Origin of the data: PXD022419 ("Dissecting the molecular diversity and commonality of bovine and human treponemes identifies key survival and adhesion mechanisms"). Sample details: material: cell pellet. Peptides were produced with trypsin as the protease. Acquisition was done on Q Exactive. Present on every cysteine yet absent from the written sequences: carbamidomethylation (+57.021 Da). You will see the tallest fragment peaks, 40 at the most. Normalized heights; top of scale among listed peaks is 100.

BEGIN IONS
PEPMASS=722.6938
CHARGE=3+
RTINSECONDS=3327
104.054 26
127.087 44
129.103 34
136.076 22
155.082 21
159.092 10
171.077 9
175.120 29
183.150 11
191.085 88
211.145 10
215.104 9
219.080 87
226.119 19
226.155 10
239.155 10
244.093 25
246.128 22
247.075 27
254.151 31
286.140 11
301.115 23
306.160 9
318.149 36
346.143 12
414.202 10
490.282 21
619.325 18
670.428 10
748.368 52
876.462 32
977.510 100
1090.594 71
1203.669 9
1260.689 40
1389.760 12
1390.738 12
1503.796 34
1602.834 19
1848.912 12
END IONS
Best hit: M(+15.99)AVDMVNEGLITKEEAIMR [0.99]
Molecular formula: C90H156N24O31S3 | Calculated monoisotopic mass: 2165.0530 Da | Mass error: +3.0 ppm | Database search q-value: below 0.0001 | Source protein: Pyruvate, phosphate dikinase (HMPREF9195_01459, A0AA87NQM2) | Measured neutral mass: 2165.060 Da | Order not fixed by the main ion series: M1-A2, D4-V6, N7-E8, A16-I17
Marked peaks: y(1) = 175.120, y(2) = 306.160, y(4) = 490.282, y(5) = 619.325, y(6) = 748.368, y(7) = 876.462, y(8) = 977.510, y(9) = 1090.594, y(10) = 1203.669, y(11) = 1260.689, y(13) = 1503.796, y(16) = 1848.912, b(2) = 219.080, b(3) = 318.149, b(2)-CH4SO = 155.082, b(3)-CH4SO = 254.151, a(2) = 191.085, int VD = 215.104, int NE = 244.093, int DM = 247.075, int AVD = 286.140, int NEG = 301.115, int VDM = 346.143, int NEGL = 414.202, M immonium = 104.054